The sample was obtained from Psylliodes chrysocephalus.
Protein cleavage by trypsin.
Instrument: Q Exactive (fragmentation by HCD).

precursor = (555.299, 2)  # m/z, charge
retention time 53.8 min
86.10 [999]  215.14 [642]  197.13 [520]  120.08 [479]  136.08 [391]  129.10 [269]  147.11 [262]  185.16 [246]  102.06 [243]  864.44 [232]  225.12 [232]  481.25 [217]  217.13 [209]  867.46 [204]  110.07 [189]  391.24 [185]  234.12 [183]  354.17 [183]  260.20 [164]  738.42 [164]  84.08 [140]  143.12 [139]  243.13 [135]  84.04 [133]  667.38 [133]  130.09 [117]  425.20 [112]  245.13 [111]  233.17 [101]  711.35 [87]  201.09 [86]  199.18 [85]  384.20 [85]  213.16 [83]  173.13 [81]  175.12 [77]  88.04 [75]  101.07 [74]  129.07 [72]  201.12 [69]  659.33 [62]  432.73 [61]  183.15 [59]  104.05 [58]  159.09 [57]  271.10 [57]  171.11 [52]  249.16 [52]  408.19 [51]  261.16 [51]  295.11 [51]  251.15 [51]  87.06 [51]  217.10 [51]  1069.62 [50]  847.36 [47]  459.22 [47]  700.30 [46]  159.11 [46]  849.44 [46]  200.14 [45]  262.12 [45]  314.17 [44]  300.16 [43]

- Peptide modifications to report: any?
  The answer is no.

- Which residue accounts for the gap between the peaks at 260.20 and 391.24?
  The separation is 131.04, consistent with methionine (M) at residue mass 131.04.

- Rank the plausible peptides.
  EIEALYMLK
Reliability: 99%

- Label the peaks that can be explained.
  147.11: y1 +K, 260.20: y2 +L, 391.24: y3 +M, 667.38: y5 +LY, 738.42: y6 +A, 867.46: y7 +E, 243.13: b2 +EI, 129.10: y1-H2O, 130.09: y1-NH3, 225.12: b2-H2O, 354.17: b3-H2O, 425.20: b4-H2O, 102.06: a1, 215.14: a2, 201.09: int. EA, 295.11: int. YM, 314.17: int. IEA, 408.19: int. LYM, 84.04: imm(E-H2O), 84.08: imm(K-NH3), 86.10: imm(L/I), 104.05: imm(M), 136.08: imm(Y)

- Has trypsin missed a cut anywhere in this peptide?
  Missed cleavages: none.

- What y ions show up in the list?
  y1, y2, y3, y5, y6 and y7.

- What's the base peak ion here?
  m/z 86.10 is assigned as imm(L/I), that is, the immonium ion of leucine or isoleucine.

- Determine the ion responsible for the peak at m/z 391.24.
  The identity of the m/z 391.24 peak is y3: the last 3 residues (MLK), charge 1+.